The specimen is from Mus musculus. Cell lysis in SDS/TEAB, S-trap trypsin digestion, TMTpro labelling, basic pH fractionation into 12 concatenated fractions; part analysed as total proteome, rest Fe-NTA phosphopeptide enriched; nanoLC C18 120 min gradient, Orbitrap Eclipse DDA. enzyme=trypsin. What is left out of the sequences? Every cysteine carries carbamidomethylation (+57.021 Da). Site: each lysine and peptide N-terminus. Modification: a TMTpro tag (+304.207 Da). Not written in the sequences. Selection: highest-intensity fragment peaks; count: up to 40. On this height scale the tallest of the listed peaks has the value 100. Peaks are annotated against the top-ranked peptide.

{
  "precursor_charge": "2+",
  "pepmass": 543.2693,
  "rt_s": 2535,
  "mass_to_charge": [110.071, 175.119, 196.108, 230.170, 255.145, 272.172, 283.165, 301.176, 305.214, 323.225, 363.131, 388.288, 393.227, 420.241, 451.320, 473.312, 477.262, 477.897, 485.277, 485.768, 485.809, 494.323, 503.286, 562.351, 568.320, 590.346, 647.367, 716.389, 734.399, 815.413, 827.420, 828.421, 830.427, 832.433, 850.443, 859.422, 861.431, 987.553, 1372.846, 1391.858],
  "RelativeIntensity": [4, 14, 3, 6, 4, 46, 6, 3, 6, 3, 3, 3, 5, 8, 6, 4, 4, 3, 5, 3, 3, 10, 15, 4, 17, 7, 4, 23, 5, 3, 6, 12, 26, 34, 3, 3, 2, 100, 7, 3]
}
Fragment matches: y1 175.119, y2 272.172, b1 420.241, b2 477.262, b3 590.346, b4 647.367, y2-NH3 255.145, y6-H3PO4 568.320, b5-H3PO4 716.389, a3 562.351, cleaved tag 305.214
What it could be:
  DGLGS[+79.9663]PR (high)
Formula: C36[13C]7H74N11[15N]2O17P | Monoisotopic mass: 1084.5239 Da | Explained intensity: 32% | Backbone bonds with an ion: 6 of 6 | Protein's organism: Mus musculus | Precursor neutral mass: 1084.524 Da